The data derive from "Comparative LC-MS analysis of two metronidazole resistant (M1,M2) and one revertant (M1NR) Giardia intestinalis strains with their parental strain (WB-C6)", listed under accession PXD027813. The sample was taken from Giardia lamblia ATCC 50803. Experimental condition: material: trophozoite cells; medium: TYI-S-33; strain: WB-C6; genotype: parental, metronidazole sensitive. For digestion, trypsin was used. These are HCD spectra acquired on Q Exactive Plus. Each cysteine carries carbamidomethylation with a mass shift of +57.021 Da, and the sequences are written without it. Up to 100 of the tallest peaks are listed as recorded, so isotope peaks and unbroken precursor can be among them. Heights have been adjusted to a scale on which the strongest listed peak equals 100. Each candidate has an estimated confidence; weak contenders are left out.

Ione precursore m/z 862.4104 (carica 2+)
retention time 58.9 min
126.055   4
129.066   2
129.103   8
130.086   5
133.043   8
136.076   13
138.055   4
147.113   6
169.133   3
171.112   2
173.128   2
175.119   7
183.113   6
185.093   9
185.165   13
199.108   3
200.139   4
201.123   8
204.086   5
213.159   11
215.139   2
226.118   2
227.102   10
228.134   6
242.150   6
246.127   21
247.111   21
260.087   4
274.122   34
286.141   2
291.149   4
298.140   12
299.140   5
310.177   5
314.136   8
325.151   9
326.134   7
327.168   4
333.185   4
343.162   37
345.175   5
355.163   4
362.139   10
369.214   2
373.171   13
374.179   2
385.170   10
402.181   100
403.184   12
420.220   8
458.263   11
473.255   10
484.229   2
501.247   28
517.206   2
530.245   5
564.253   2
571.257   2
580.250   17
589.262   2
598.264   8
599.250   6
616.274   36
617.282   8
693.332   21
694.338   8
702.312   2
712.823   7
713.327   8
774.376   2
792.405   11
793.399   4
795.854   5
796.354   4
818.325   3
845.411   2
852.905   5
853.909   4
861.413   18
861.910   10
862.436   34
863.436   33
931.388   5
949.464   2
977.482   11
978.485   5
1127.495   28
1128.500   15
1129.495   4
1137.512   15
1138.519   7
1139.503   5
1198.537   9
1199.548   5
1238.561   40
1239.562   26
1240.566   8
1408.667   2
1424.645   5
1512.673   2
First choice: LSDGITCNAVLCSGTR
Confidence: high, 99%
Close rivals: none in contention
Mods: only the fixed ones; Elemental formula: C68H118N22O26S2; Precursor error: +1.9 ppm; Backbone bonds with an ion: 12 of 15; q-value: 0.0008; Precursor neutral mass: 1722.806 Da; Residues the ladder does not order: L1-S2, N8-A9, G14-T15
Assigned peaks:
175.119: y1
333.185: y3
420.220: y4
580.250: y5
693.332: y6
792.405: y7
977.482: y9
1137.512: y10
1238.561: y11
1408.667: y13
201.123: b2
373.171: b4
183.113: b2-H2O
298.140: b3-H2O
355.163: b4-H2O
173.128: a2
345.175: a4
260.087: int SDG
286.141: int DGI
133.043: immonium C(cam)
299.140: b3-H2O isotope
694.338: y6 isotope
978.485: y9 isotope
1138.519: y10 isotope
1239.562: y11 isotope
1240.566: y11 2nd isotope